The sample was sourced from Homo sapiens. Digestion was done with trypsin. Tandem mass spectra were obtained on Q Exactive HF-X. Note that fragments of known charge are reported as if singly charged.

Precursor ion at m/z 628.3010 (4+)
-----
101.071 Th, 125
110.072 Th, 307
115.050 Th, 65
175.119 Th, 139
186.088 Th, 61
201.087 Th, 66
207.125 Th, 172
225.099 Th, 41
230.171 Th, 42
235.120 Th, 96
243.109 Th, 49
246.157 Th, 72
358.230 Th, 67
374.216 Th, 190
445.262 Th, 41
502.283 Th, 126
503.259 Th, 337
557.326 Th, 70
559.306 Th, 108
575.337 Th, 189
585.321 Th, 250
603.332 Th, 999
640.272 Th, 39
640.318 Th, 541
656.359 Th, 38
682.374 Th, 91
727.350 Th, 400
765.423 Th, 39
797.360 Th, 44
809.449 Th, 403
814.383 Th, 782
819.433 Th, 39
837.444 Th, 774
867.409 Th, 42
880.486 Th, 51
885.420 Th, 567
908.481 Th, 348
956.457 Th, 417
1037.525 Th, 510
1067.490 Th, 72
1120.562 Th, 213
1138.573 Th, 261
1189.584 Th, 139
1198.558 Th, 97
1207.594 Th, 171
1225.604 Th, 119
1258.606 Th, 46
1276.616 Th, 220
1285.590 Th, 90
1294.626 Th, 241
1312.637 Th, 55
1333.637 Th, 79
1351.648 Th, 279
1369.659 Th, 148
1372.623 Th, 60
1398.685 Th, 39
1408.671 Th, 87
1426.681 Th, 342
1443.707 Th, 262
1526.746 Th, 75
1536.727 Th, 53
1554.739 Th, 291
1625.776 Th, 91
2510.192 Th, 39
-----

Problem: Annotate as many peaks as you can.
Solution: y1 +R at 175.119 | y2 +A at 246.157 | y3 +Q at 374.216 | y4 +E at 503.259 | y5 +H at 640.318 | y6 +S at 727.350 | y7 +S at 814.383 | y8 +A at 885.420 | y9 +A at 956.457 | y12 +GGQ at 1198.558 | y13 +S at 1285.590 | y14 +S at 1372.623 | b1 +[TMT6plex]-Q at 358.230 | b2 +S at 445.262 | b3 +G at 502.283 | b4 +T at 603.332 | b6 +PH at 837.444 | b7 +A at 908.481 | b8 +E at 1037.525 | b9 +T at 1138.573 | b10 +S at 1225.604 | b11 +S at 1312.637 | b12 +G at 1369.659 | b13 +G at 1426.681 | b14 +Q at 1554.739 | b15 +A at 1625.776 | y7-NH3 at 797.360 | y8-H2O at 867.409 | y10-NH3 at 1067.490 | b4-H2O at 585.321 | b5-H2O at 682.374 | b6-H2O at 819.433 | b9-H2O at 1120.562 | b10-H2O at 1207.594 | b11-H2O at 1294.626 | b12-H2O at 1351.648 | b13-H2O at 1408.671 | b14-H2O at 1536.727 | a4 at 575.337 | a6 at 809.449 | a7 at 880.486 | a13 at 1398.685 | a14 at 1526.746 | parent at 2510.192 | int. GG at 115.050 | int. GQ at 186.088 | int. AE at 201.087 | int. PH-CO at 207.125 | int. SH at 225.099 | int. PH at 235.120 | int. GGQ at 243.109 | immonium Q at 101.071 | immonium H at 110.072 | tag ion at 230.171

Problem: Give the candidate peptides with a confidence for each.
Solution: [TMT6plex]-QSGTPHAETSSGGQAASSHEQAR (0.99)

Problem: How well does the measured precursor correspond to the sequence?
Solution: Referenced to the computed m/z of 628.3009, the error is +0.2 ppm.

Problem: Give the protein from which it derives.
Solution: Filaggrin (FLG, P20930), residues 1004 to 1026.